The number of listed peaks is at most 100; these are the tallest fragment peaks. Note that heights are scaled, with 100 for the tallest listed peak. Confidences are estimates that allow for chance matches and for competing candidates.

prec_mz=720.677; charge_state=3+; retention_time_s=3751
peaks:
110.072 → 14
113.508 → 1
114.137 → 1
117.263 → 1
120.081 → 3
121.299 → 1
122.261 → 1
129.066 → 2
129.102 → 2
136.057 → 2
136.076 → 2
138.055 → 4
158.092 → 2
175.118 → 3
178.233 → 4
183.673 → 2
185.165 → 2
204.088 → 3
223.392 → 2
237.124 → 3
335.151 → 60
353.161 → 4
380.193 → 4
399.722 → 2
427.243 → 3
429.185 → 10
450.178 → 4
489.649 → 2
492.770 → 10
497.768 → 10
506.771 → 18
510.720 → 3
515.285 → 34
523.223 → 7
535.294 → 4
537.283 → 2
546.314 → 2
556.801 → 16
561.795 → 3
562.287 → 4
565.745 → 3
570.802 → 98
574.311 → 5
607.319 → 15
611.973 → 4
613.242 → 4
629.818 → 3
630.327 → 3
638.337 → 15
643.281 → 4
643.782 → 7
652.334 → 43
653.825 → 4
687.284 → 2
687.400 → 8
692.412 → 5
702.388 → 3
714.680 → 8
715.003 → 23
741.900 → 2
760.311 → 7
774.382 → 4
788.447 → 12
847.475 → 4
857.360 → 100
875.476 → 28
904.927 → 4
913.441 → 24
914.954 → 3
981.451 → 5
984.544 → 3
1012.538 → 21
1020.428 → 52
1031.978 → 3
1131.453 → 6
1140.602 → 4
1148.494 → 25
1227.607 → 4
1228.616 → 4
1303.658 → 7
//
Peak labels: 175.118 -> y1+ +R, 335.151 -> y2+ +C[+57.0215], 450.178 -> y3+ +D, 613.242 -> y4+ +Y, 760.311 -> y5+ +F, 857.360 -> y6+ +P, 429.185 -> y6++, 1020.428 -> y7+ +Y, 510.720 -> y7++, 1148.494 -> y8+ +Q, 643.281 -> y9++ +H, 427.243 -> b4+, 574.311 -> b5+ +F, 687.400 -> b6+ +L, 788.447 -> b7+ +T, 875.476 -> b8+ +S, 1012.538 -> b9+ +H, 506.771 -> b9++, 1140.602 -> b10+ +Q, 570.802 -> b10++, 1303.658 -> b11+ +Y, 652.334 -> b11++, 913.441 -> b15++, 158.092 -> y1-NH3+, 1131.453 -> y8-NH3+, 565.745 -> y8-H2O++, 497.768 -> b9-H2O++, 561.795 -> b10-H2O++, 562.287 -> b10-NH3++, 904.927 -> b15-NH3++, 546.314 -> a5+, 984.544 -> a9+, 714.680 -> parent-H2O+++, 715.003 -> parent-NH3+++, 353.161 -> internal-SHQ, 523.223 -> internal-PFYD, 110.072 -> imm H, 120.081 -> imm F, 136.076 -> imm Y
Best match: RGNVFLTSHQYPFYDC[+57.0215]R (confidence 99%)
Modified residues: carbamidomethylation on C16
Calculated monoisotopic mass: 2159.0007 Da
Explained intensity: 77%
Bonds covered: 13 of 16
Neutral mass: 2159.009 Da

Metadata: The peptides come from proteins digested with trypsin. Instrument = Orbitrap Fusion Lumos; fragmentation = HCD.